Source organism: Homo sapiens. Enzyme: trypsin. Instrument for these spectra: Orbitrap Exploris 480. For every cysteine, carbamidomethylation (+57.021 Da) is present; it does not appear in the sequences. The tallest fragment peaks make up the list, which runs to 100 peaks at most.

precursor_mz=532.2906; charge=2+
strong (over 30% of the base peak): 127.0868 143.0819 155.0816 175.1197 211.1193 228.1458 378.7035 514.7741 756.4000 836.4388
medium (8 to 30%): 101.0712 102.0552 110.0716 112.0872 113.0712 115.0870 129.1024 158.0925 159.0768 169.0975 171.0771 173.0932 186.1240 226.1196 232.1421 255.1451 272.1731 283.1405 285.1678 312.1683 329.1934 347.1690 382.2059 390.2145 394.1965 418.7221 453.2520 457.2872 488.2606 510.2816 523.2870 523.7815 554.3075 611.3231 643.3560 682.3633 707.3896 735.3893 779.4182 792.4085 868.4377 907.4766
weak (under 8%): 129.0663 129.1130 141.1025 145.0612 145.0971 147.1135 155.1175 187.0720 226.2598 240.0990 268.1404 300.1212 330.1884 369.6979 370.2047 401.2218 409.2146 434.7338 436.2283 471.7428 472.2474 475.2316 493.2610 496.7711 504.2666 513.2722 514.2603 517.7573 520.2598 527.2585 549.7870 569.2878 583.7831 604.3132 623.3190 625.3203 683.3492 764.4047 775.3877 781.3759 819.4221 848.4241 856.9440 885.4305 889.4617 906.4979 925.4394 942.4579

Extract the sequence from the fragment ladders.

Precursor: m/z 532.2906; charge: 2+; neutral mass: 1062.567 Da.

The y series is read from the C-terminus and starts from water plus a proton (19.018):
y1 175.1197: +156.1019 = R
y2 272.1731: +97.0534 = P
y3 329.1934: +57.0203 = G
y5 554.3075: +225.1141 = tentatively P + Q, order unknown
y6 611.3231: +57.0156 = G
y7 682.3633: +71.0402 = A
y8 779.4182: +97.0549 = P
y9 836.4388: +57.0206 = G
The whole peptide (MH+) lies 227.14 above the last y ion, matching tentatively A + R, or L/I + N, or Q + V, order unknown

Reading the b ions from the N-terminus, with a proton (1.007) as the start:
b2 228.1458: +227.1385 = tentatively A + R, or L/I + N, or Q + V, order unknown
b3 285.1678: +57.0220 = G
b5 453.2520: +168.0842 = tentatively A + P, order unknown
b6 510.2816: +57.0296 = G
b8 735.3893: +225.1077 = tentatively P + Q, order unknown
b9 792.4085: +57.0192 = G
b10 889.4617: +97.0532 = P
Remainder from the last b ion to MH+ minus water: 156.10 = R

These singly charged ions give only part of the sequence: {227.1385}GPAG{225.1077}GPR.

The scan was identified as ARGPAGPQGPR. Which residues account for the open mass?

- AR: calculated 227.138, observed 227.1385
- PQ: calculated 225.111, observed 225.1077
The whole peptide comes to 1062.568 Da, against 1062.567 measured.

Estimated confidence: 0.99
Fragment assignments:
ion	m/z
y9	836.4388
internal GP-CO	127.0868
b2-NH3	211.1193
internal GP	155.0816
y1	175.1197
b2	228.1458
b8	735.3893
y6	611.3231
y3	329.1934
y10-NH3^2	488.2606
y2-NH3	255.1451
y3-NH3	312.1683
y8	779.4182
b9	792.4085
precursor-NH3^2	523.7815
b6	510.2816
internal PQ	226.1196
y7	682.3633
precursor-H2O^2	523.2870
imm. R-NH3	112.0872
y9^2	418.7221
y5	554.3075
internal PA	169.0975
y8^2	390.2145
y2	272.1731
y1-NH3	158.0925
internal GPQ	283.1405
imm. Q	101.0712
b5	453.2520
b3	285.1678
y9-NH3	819.4221
b6-NH3	493.2610
y10^2	496.7711
internal PA-CO	141.1025
b3-NH3	268.1404
internal AG	129.0663
b10	889.4617
b5-NH3	436.2283
imm. R	129.1130
b9-NH3	775.3877